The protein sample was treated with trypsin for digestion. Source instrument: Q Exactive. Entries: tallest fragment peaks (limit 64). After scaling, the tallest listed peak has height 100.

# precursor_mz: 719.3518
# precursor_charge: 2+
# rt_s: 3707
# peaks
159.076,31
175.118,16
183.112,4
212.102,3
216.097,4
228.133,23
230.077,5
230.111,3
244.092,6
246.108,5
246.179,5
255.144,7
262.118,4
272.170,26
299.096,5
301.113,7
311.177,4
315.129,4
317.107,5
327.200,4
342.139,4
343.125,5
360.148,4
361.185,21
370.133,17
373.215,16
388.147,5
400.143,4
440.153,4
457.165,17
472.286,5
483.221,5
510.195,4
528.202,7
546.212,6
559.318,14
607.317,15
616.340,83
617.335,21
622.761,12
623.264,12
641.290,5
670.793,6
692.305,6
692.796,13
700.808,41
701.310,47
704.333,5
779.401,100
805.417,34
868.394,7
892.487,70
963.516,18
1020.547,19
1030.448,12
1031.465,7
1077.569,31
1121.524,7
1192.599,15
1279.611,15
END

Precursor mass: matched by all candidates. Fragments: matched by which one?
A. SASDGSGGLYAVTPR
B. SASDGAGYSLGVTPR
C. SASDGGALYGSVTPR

C

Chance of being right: 99%
Ion assignments:
- y1 +R, 175.118
- y2 +P, 272.170
- y3 +T, 373.215
- y4 +V, 472.286
- y5 +S, 559.318
- y6 +G, 616.340
- y7 +Y, 779.401
- y8 +L, 892.487
- y9 +A, 963.516
- y10 +G, 1020.547
- y11 +G, 1077.569
- y12 +D, 1192.599
- y13 +S, 1279.611
- b2 +SA, 159.076
- b3 +S, 246.108
- b7, 546.212
- y2-NH3, 255.144
- b4-H2O, 343.125
- b5-H2O, 400.143
- b6-H2O, 457.165
- b7-H2O, 528.202
- b8-H2O, 641.290
- int DGG, 230.077
- int DGGA, 301.113
- int SDGG, 317.107